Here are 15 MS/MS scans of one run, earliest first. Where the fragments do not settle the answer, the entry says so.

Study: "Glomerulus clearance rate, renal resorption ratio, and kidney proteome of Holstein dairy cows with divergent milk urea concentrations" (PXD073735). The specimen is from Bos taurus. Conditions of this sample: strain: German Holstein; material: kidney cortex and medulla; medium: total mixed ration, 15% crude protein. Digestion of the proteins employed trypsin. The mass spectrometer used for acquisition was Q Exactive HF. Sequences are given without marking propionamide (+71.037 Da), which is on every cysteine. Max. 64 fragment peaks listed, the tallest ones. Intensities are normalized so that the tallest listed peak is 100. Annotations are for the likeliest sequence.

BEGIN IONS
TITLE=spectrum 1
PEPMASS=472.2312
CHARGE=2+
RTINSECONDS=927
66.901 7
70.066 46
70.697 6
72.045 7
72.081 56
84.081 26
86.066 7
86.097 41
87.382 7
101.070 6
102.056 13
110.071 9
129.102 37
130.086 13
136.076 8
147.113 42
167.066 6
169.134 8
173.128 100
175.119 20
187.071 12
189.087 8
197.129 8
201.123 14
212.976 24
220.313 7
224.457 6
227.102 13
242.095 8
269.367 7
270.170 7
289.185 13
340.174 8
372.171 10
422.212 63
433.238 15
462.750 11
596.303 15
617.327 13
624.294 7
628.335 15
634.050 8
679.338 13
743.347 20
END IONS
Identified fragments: 147.113: y1 | 433.238: y4 | 596.303: y5 | 743.347: y6 | 372.171: y6++ | 201.123: b2 | 129.102: y1-H2O | 130.086: y1-NH3 | 679.338: y6-CH4SO | 340.174: y6-CH4SO++ | 173.128: a2 | 84.081: immonium K-NH3 | 86.097: immonium L/I | 101.070: immonium Q | 136.076: immonium Y
Leading candidate: SLM[+15.9949]YSAQK
Reliability: 0.70

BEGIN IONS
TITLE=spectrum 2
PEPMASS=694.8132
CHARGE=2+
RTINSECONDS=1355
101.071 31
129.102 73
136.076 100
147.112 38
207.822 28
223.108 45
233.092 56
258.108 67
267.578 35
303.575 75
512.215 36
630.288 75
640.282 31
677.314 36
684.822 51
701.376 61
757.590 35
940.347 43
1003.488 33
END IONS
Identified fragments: none
Leading candidate: unknown

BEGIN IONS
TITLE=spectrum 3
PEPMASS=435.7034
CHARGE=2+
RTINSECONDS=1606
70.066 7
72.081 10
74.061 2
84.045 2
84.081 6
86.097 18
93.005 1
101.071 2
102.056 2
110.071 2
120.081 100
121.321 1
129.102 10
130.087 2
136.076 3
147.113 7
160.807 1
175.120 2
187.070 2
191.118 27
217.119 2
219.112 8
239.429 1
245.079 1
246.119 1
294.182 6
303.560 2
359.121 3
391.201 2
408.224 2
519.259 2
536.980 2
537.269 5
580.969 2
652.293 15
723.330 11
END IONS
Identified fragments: 147.113: y1 | 537.269: y4 | 652.293: y5 | 723.330: y6 | 219.112: b2 | 129.102: y1-H2O | 130.087: y1-NH3 | 519.259: y4-H2O | 191.118: a2 | 187.070: internal-AD | 84.081: immonium K-NH3 | 120.081: immonium F
Leading candidate: FADM[+15.9949]KDK
Reliability: 0.70

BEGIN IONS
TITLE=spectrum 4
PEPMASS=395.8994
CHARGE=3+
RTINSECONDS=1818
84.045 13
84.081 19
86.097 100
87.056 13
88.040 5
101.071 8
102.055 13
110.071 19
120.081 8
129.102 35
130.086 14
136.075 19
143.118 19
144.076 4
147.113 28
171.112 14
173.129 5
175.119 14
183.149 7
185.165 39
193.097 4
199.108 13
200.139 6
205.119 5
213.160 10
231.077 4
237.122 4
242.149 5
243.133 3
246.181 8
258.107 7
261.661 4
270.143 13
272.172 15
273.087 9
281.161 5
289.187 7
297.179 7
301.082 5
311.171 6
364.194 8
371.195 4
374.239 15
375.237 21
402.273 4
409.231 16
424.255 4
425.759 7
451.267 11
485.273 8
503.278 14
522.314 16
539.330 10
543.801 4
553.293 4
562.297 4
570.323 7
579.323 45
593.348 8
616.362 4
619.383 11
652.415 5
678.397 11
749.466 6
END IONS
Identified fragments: 147.113: y1 | 246.181: y2 | 374.239: y4 | 503.278: y5 | 616.362: y6 | 200.139: b2 | 570.323: b5 | 129.102: y1-H2O | 130.086: y1-NH3 | 485.273: y5-H2O | 424.255: b4-NH3 | 553.293: b5-NH3 | 593.348: precursor++ | 258.107: internal-EGA | 84.045: immonium E-H2O | 84.081: immonium K-NH3 | 86.097: immonium L/I | 101.071: immonium Q | 102.055: immonium E
Leading candidate: AKLQELEGAVK
Reliability: 0.95
Precursor mass error: -0.1 ppm | Source protein: Myosin-10 (MYH10, Q27991)
Another precursor seems to contribute: NGYTPLHIAAK, 3+, precursor 395.55. Ions: 289.187: y3 | 402.273: y4 | 539.330: y5 | 652.415: y6 | 749.466: y7

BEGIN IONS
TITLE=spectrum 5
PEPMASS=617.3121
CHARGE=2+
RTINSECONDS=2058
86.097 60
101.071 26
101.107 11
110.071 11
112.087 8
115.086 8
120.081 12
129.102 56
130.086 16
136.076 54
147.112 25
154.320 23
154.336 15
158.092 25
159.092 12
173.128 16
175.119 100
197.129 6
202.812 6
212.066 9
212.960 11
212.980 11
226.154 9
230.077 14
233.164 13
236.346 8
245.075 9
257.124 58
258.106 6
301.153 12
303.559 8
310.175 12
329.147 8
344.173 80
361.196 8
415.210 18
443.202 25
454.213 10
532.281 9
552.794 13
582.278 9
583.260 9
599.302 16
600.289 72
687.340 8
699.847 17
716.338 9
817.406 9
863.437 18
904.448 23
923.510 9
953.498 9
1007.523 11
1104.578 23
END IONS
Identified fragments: none
Leading candidate: unidentified

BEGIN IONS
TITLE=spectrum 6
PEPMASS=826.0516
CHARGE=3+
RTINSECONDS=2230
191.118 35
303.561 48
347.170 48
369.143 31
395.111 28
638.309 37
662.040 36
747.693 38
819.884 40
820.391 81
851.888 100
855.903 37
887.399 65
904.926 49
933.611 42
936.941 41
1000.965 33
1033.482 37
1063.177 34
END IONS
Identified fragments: 638.309: y5 | 851.888: y14++ | 887.399: y15++ | 936.941: y16++ | 1000.965: y17++ | 347.170: b3 | 819.884: y14-CH4SO++ | 191.118: a2 | 820.391: precursor-NH3+++
Leading candidate: FAQEQVAPFVSKM[+15.9949]DEDSKM[+15.9949]EK
Reliability: 0.90
Precursor mass error: +1.3 ppm | Source protein: Short/branched chain specific acyl-CoA dehydrogenase, mitochondrial (ACADSB, Q5EAD4)

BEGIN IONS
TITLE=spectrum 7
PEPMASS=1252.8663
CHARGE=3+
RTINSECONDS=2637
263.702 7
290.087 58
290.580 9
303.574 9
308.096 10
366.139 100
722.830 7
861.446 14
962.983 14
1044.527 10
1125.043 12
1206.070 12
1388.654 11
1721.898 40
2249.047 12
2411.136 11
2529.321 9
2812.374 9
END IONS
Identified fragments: none
Leading candidate: no reliable match

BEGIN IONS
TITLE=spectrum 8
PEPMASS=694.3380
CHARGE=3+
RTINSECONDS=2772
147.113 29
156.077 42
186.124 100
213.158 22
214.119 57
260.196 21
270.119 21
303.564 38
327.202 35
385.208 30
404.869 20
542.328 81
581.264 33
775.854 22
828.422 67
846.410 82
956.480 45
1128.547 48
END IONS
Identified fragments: none
Leading candidate: no confident match

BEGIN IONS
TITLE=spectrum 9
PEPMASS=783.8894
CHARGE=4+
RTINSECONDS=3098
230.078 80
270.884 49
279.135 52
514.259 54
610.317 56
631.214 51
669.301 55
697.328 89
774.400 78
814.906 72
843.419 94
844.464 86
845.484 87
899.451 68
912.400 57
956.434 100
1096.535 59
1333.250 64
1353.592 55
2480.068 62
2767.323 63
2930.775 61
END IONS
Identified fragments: none
Leading candidate: no reliable match

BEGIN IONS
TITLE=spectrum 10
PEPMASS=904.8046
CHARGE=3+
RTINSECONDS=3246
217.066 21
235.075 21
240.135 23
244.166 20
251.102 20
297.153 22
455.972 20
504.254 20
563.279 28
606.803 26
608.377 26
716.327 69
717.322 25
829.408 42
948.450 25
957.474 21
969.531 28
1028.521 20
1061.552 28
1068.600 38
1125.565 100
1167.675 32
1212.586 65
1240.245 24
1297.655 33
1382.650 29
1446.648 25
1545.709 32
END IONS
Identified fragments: 716.327: y6 | 829.408: y7 | 957.474: y8 | 1028.521: y9 | 1125.565: y10 | 563.279: y10++ | 1212.586: y11 | 606.803: y11++ | 1446.648: y13 | 1545.709: y14 | 969.531: b10 | 1068.600: b11 | 1167.675: b12 | 1061.552: y10-CH4SO | 1382.650: y13-CH4SO | 240.135: b2-H2O | 608.377: b6-H2O | 235.075: internal-SM[+15.9949] | 297.153: internal-PAQ
Leading candidate: EKIAALQSAGVVVSM[+15.9949]SPAQLGTTM[+15.9949]YK
Reliability: 0.90
Precursor mass error: +1.7 ppm | Source protein: Succinate--CoA ligase [ADP/GDP-forming] subunit alpha, mitochondrial (SUCLG1, Q58DR8)

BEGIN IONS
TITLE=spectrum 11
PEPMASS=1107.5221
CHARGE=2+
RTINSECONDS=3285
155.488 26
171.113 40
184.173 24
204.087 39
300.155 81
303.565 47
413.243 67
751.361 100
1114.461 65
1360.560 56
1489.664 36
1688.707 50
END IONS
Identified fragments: 751.361: y7 | 1114.461: y10 | 1360.560: y12 | 1688.707: y15 | 171.113: b2 | 300.155: b3 | 413.243: b4
Leading candidate: AVEILAQEM[+15.9949]VTDM[+15.9949]PSSFEGK
Reliability: 0.90
Precursor mass error: +2.9 ppm | Source protein: Sterol carrier protein 2 (SCP2, P07857)

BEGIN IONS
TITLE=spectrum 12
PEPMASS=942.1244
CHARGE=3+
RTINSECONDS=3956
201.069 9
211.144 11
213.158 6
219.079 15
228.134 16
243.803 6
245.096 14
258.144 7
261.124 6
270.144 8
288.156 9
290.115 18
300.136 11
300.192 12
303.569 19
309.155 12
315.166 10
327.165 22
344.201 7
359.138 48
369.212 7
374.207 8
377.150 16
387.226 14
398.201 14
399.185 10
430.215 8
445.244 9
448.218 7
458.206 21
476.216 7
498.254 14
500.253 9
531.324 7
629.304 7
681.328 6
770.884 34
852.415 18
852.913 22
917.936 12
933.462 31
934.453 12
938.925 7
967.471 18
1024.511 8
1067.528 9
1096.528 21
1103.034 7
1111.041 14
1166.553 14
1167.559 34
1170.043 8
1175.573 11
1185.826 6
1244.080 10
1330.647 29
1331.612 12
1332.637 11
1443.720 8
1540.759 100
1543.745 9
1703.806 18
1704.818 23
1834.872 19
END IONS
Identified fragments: 531.324: y4 | 933.462: y8 | 1096.528: y9 | 1167.559: y10 | 1443.720: y12 | 1540.759: y13 | 770.884: y13++ | 1703.806: y14 | 852.415: y14++ | 1834.872: y15 | 917.936: y15++ | 967.471: y16++ | 1067.528: y18++ | 1111.041: y19++ | 290.115: b3 | 377.150: b4 | 476.216: b5 | 258.144: y2-NH3 | 430.215: y7-NH3++ | 1166.553: y20-NH3++ | 359.138: b4-H2O | 458.206: b5-H2O | 448.218: a5 | 201.069: internal-MS-H2O | 211.144: internal-PI | 213.158: internal-LV | 219.079: internal-MS | 228.134: internal-VQ | 261.124: internal-YP | 270.144: internal-SSL-H2O | 288.156: internal-SSL | 300.192: internal-SLV | 315.166: internal-SVQ | 344.201: internal-LVM | 374.207: internal-YPI | 387.226: internal-SSLV | 445.244: internal-PIYA | 852.913: y14++ isotope | 1704.818: y14 isotope
Leading candidate: SAMSVQSSLVMYPIYAYGSEEQKQK
Reliability: 0.95
Precursor mass error: +1.9 ppm | Source protein: Glutaryl-CoA dehydrogenase, mitochondrial (GCDH, Q2KHZ9)

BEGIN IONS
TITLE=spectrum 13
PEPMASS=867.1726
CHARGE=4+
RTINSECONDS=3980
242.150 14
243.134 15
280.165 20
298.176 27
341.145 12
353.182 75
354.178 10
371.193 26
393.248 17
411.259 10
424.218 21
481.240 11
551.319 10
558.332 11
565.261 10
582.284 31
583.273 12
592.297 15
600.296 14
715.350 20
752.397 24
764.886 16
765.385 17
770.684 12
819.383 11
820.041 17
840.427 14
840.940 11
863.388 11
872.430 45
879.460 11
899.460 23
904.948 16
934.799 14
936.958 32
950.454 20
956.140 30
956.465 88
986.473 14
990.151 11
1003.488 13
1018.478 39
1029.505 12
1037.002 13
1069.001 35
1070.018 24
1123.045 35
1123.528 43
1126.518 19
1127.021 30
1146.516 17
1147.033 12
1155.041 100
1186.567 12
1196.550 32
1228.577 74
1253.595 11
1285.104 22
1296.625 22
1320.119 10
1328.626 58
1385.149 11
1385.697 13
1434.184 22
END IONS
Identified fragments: 592.297: y11++ | 715.350: y13++ | 764.886: y14++ | 872.430: y16++ | 936.958: y17++ | 1018.478: y18++ | 1069.001: y19++ | 1126.518: y20++ | 1155.041: y21++ | 1228.577: y22++ | 819.383: y22+++ | 1285.104: y23++ | 1328.626: y24++ | 1385.149: y25++ | 956.140: y26+++ | 243.134: b2 | 371.193: b3 | 600.296: b6 | 1029.505: y10-NH3 | 840.427: y16-CH4SO++ | 904.948: y17-CH4SO++ | 1037.002: y19-CH4SO++ | 1146.516: y21-NH3++ | 1296.625: y24-CH4SO++ | 1320.119: y24-NH3++ | 353.182: b3-H2O | 424.218: b4-H2O | 481.240: b5-H2O | 582.284: b6-H2O | 583.273: b6-NH3 | 879.460: b9-H2O | 242.150: internal-LQ | 280.165: internal-PLS-H2O | 298.176: internal-PLS | 411.259: internal-PLSL | 558.332: internal-PLSLF | 765.385: y14++ isotope | 1127.021: y20++ isotope
Leading candidate: ELQAGTPLSLFGDTYESQVM[+15.9949]VHGQGSSEGLRR
Reliability: 0.99
Precursor mass error: -0.5 ppm | Source protein: 3-hydroxyanthranilate 3,4-dioxygenase (HAAO, Q0VCA8)

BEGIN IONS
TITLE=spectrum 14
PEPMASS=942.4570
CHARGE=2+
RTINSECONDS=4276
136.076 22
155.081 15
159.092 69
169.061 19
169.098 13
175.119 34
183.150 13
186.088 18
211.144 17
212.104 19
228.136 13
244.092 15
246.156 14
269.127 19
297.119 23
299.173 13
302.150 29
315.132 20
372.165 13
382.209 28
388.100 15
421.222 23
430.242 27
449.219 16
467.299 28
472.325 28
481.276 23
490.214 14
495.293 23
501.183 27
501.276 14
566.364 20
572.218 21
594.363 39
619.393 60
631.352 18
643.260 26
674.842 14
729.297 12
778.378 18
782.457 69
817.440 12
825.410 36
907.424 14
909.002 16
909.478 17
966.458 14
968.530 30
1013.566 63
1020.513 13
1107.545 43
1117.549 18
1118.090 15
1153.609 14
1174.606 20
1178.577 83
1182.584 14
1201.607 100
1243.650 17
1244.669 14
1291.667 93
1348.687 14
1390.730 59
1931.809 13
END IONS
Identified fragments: none
Leading candidate: unassigned
Part of the spectrum fits: LPNGLVIASLENYAPASR, 2+, precursor 943.01. Ions: 175.119: y1 | 211.144: b2 | 382.209: b4 | 430.242: y4 | 495.293: b5 | 501.276: y5 | 594.363: b6 | 907.424: y8 | 1020.513: y9 | 1107.545: y10 | 1178.577: y11 | 1291.667: y12 | 1390.730: y13

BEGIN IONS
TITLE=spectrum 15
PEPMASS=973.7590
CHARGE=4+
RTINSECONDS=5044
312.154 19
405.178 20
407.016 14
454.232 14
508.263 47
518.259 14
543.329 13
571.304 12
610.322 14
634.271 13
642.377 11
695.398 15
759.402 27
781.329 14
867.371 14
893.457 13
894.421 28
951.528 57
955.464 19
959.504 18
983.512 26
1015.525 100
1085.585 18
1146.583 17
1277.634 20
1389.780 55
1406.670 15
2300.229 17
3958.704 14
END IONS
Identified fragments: none
Leading candidate: unidentified